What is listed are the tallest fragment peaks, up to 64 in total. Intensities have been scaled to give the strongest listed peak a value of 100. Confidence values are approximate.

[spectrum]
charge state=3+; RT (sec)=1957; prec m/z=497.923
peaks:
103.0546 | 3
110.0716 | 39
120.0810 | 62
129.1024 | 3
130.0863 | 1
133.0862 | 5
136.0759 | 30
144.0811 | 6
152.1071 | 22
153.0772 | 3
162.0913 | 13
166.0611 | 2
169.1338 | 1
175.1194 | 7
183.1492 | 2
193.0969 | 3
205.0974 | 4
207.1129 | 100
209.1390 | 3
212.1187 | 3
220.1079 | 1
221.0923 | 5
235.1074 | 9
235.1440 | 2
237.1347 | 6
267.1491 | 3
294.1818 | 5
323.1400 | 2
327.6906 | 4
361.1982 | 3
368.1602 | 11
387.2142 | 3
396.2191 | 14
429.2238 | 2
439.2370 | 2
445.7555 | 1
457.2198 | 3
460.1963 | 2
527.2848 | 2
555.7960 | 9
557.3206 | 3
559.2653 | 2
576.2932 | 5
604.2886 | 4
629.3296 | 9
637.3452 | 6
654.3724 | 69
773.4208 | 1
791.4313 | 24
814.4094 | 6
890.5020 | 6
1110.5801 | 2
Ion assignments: 175.1194 is y(1)+ | 361.1982 is y(2)+ | 557.3206 is y(3)+ | 654.3724 is y(4)+ | 327.6906 is y(4)++ | 791.4313 is y(5)+ | 396.2191 is y(5)++ | 890.5020 is y(6)+ | 445.7555 is y(6)++ | 527.2848 is y(7)++ | 1110.5801 is y(8)+ | 555.7960 is y(8)++ | 629.3296 is y(9)++ | 235.1074 is b(2)+ | 637.3452 is y(4)-NH3+ | 207.1129 is a(2)+ | 193.0969 is internal-GY-CO | 205.0974 is internal-FG | 209.1390 is internal-VH-CO | 221.0923 is internal-GY | 237.1347 is internal-VH | 294.1818 is internal-PK[+68.0262] | 368.1602 is internal-FGY | 457.2198 is internal-GYVH | 110.0716 is imm(H) | 120.0810 is imm(F) | 136.0759 is imm(Y)
Peptide call: SFFGYVHPK[+68.0262]WR 99%
Mods: crotonylation on K9
Chemical formula: C75H98N18O15
Explained intensity: 82%
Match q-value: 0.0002
Source protein: Low-affinity putrescine importer PlaP (plaP, P0AA48)
Precursor neutral mass: 1490.747 Da
Order not fixed by the main ion series: S1-F2

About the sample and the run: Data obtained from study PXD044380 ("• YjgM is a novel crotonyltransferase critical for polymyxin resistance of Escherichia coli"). The sample was prepared from Escherichia coli. The proteins were cleaved with trypsin. The peptide ions were fragmented by HCD; the mass spectrometer was Q Exactive.